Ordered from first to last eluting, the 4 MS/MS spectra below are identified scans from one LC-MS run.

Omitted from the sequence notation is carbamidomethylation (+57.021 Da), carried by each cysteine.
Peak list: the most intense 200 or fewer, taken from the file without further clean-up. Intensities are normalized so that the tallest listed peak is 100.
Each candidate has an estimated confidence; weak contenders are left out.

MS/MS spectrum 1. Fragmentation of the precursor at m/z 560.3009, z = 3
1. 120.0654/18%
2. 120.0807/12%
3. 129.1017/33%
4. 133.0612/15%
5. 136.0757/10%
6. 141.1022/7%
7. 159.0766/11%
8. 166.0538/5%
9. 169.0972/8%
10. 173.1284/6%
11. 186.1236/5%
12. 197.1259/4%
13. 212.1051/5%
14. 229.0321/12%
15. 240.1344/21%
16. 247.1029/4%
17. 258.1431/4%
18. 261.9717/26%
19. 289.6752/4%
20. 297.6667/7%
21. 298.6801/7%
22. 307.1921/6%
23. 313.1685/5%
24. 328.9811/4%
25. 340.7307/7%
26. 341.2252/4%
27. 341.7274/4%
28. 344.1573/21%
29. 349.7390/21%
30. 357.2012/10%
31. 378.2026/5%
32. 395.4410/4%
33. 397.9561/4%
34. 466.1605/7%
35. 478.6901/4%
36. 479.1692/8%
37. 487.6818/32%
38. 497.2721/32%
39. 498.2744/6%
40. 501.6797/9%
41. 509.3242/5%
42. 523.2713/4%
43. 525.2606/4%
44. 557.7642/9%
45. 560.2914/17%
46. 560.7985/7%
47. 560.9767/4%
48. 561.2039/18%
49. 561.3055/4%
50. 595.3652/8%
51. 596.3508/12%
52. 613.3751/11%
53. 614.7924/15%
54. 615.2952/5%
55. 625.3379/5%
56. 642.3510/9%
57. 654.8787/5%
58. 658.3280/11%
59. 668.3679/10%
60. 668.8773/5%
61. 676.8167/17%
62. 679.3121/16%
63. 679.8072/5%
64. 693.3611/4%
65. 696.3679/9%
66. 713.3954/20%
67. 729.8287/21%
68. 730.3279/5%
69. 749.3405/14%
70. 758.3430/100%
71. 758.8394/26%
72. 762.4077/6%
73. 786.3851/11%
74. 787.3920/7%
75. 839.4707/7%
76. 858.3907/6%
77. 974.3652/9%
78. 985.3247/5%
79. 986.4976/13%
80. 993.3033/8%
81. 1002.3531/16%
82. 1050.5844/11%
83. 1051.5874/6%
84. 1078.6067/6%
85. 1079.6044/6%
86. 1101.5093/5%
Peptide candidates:
1. KEPAAPVSIQRSAPGGGG, 0.99
Modifications: none
Molecular formula: C71H119N23O24
What each peak is: b5 (497.27), b2-H2O (240.13), y5 (344.16), y2 (133.06), y11 (986.50), y8 (658.33), y9 (786.39), b13++ (668.37), b3-H2O++ (169.10), y9 M+1 (787.39), b6++ (297.67), b8-H2O (762.41), b5 M+1 (498.27), b2 (258.14), y4 (247.10)

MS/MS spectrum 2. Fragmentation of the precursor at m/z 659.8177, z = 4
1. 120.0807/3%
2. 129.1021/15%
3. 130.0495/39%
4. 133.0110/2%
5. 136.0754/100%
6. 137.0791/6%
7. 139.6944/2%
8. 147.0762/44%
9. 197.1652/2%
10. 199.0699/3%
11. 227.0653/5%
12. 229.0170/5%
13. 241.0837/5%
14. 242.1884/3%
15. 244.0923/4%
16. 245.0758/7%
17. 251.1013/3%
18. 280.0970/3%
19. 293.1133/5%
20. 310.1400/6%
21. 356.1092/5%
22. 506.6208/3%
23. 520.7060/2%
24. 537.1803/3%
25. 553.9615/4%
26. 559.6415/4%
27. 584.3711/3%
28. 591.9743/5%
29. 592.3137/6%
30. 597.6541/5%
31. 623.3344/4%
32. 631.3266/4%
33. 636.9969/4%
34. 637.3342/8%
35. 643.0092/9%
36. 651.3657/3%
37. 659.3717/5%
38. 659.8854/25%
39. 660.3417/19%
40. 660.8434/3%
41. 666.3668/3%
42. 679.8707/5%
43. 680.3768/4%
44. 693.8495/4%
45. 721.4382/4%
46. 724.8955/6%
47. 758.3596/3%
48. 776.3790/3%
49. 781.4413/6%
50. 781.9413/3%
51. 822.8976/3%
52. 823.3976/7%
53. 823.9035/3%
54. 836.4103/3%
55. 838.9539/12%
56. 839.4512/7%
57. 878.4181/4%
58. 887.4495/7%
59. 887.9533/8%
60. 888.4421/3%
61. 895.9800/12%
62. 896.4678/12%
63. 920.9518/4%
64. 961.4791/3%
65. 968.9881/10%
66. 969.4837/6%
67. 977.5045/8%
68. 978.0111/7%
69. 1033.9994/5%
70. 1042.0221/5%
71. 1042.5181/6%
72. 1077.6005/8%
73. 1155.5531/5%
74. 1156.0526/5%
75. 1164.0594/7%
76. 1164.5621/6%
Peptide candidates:
1. KLLTQHENIKNEIDNYEEDYQ, 0.99
Modifications: none
Molecular formula: C114H174N30O42
What each peak is: immonium Y (136.08), y1 (147.08), y1-NH3 (130.05), b14++ (838.95), b15++ (895.98), b16-NH3++ (968.99), b15-NH3++ M+1 (887.95), b16++ (977.50), b9 (1077.60), b15-NH3++ (887.45), b16++ M+1 (978.01), b14++ M+1 (839.45), b19++ (1164.06), int(ED) (245.08), b16-NH3++ M+1 (969.48), immonium Y M+1 (137.08), y2 (310.14), b12++ (724.90), b17++ M+1 (1042.52), b19++ M+1 (1164.56), b13++ (781.44), b15+++ (597.65), b17++ (1042.02), b19-NH3++ M+1 (1156.05), int(ED-H2O) (227.07), b19-NH3++ (1155.55), y2-NH3 (293.11), int(EN) (244.09), b6 (721.44), b14+++ (559.64), y4-NH3 (537.18), b13++ M+1 (781.94), b5 (584.37), b19+++ (776.38), b11-H2O++ (651.37), b2 (242.19)

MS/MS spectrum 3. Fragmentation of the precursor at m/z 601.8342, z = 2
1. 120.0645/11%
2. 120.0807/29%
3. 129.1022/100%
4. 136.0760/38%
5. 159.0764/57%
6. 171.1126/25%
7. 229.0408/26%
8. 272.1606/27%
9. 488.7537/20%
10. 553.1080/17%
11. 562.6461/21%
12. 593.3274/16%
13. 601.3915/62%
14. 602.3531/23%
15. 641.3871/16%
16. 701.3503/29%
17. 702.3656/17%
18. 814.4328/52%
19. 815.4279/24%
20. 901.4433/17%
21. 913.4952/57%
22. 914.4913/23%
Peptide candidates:
1. KLSQDEIVLGT, 0.90
Modifications: none
Molecular formula: C52H91N13O19
What each peak is: y2-H2O (159.08), b8 (913.50), b7 (814.43), b6 (701.35), y3-H2O (272.16), int(LG) (171.11), b8 M+1 (914.49), precursor-NH3++ (593.33), y1 (120.06)

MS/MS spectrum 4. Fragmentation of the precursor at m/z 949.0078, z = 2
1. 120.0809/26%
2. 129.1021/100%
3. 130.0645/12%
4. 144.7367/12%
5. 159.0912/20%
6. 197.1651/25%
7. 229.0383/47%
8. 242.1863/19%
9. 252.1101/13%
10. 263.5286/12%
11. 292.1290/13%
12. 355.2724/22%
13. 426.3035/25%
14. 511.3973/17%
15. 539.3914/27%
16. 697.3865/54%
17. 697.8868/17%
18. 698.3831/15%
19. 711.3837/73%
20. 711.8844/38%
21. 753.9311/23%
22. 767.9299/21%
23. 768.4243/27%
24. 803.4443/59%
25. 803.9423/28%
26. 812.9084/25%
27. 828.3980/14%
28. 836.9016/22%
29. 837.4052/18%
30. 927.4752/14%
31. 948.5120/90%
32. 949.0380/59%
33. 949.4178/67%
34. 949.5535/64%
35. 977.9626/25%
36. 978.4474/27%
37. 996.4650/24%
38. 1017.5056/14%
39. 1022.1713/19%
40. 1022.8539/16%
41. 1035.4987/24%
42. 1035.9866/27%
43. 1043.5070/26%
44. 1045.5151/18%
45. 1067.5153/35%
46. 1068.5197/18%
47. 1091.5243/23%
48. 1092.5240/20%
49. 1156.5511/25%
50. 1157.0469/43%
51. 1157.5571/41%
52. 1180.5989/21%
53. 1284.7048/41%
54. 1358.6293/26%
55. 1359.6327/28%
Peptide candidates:
1. KLIALSIDSVEDHLAWS, 0.99
Modifications: none
Molecular formula: C86H137N21O27
What each peak is: b13++ (711.38), b15++ (803.44), b12 (1284.70), b13++ M+1 (711.88), y12 M+1 (1359.63), b15++ M+1 (803.94), b5 (539.39), y12 (1358.63), b4 (426.30), b3 (355.27), b14++ (767.93), immonium W (159.09), b2 (242.19), a5 (511.40), y2 (292.13)

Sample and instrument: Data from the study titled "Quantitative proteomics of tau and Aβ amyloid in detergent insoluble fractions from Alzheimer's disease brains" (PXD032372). Organism of origin: Homo sapiens. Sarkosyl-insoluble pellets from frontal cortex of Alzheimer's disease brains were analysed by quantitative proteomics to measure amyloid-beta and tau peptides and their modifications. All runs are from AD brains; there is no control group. Experimental condition: material: frontal cortex; clinical group: Alzheimer's disease. The digesting enzyme was Lys-N. Acquired on Orbitrap Eclipse with HCD.